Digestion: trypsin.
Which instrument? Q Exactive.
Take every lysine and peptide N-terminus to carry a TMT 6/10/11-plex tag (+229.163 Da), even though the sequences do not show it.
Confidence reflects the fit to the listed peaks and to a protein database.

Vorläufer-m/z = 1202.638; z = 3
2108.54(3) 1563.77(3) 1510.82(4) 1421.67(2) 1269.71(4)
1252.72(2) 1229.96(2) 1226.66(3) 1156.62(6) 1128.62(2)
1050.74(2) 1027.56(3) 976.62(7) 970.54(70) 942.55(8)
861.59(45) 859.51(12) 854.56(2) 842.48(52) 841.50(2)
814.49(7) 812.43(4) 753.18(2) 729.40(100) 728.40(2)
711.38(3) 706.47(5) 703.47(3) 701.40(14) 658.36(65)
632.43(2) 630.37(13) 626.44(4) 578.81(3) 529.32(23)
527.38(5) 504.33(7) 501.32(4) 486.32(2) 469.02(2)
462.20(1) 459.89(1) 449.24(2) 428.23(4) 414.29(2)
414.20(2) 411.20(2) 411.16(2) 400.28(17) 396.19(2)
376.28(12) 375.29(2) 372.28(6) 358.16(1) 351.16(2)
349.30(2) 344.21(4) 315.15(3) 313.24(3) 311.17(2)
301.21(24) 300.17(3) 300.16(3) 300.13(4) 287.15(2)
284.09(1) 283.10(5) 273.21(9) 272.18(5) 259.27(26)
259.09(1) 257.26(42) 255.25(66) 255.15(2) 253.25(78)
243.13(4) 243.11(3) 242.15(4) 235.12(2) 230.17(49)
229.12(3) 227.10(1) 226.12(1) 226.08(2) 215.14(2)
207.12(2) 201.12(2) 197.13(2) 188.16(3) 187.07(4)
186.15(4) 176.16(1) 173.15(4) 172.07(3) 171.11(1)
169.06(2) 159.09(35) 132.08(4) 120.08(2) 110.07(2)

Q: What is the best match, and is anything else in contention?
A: AVEEAIQWLEGNQLGEVEEFEDKQK
Probability: 99%
Also possible: none close

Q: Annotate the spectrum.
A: immonium F at 120.08, immonium W at 159.09, internal-EG-H2O at 169.06, internal-LG at 171.11, internal-GN at 172.07, internal-EG at 187.07, internal-VE-CO at 201.12, internal-LE-CO at 215.14, internal-VE at 229.12, whole tag at 230.17, internal-IQ at 242.15, internal-NQ at 243.11, internal-LE at 243.13, internal-EE at 259.09, internal-WL-CO at 272.18, a1 at 273.21, internal-QW-CO at 287.15, internal-GNQ at 300.13, internal-LEG at 300.16, internal-WL at 300.17, b1 at 301.21, internal-QW at 315.15, internal-VEE at 358.16, a2 at 372.28, y1 at 376.28, b2 at 400.28, internal-LEGN at 414.20, internal-IQW at 428.23, y2-H2O at 486.32, a3 at 501.32, y2 at 504.33, b3 at 529.32, a4 at 630.37, b4 at 658.36, a5 at 701.40, b5-H2O at 711.38, b5 at 729.40, a6 at 814.49, b6 at 842.48, y3 at 861.59, a7 at 942.55, b7 at 970.54, y4 at 976.62, a8 at 1128.62, b8 at 1156.62, b9 at 1269.71, y8 at 1510.82

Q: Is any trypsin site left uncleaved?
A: The peptide has 1, after K23.